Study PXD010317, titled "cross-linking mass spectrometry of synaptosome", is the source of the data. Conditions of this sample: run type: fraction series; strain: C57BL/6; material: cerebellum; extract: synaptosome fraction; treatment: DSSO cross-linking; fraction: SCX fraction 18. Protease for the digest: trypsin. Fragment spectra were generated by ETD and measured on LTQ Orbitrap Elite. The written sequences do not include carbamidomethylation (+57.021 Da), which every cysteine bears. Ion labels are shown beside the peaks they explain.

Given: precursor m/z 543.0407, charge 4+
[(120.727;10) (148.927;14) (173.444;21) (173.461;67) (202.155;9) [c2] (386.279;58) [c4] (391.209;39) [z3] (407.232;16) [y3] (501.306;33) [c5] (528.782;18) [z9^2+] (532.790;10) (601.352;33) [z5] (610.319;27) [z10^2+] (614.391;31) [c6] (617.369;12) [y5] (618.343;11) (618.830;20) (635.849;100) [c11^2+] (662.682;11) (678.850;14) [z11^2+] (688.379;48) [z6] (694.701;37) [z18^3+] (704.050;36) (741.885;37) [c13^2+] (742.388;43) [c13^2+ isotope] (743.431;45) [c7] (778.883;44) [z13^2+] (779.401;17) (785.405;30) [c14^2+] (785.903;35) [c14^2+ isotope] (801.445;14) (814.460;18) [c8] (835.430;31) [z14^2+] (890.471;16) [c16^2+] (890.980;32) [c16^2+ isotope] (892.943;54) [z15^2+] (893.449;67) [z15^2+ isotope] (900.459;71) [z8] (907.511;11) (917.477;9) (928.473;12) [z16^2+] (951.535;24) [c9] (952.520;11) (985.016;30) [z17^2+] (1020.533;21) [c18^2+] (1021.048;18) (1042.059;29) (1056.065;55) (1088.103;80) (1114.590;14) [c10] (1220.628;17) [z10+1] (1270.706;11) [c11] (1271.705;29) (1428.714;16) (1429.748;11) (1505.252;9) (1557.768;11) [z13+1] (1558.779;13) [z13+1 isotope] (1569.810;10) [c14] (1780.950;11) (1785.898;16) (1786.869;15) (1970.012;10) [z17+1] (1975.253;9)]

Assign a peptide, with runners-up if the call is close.
* ALLADIEAHYRDPSLPYPK 0.99

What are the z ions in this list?
z3, z5, z6, z8, z9, z10, z11, z13, z14, z15, z16, z17 and z18.

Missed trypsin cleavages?
1, on the C-terminal side of R11.

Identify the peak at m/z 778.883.
You are looking at z13^2+ at m/z 778.883, which corresponds to the last 13 residues (EAHYRDPSLPYPK), charge 2+.

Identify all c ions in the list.
c2, c4, c5, c6, c7, c8, c9, c10, c11, c13, c14, c16 and c18.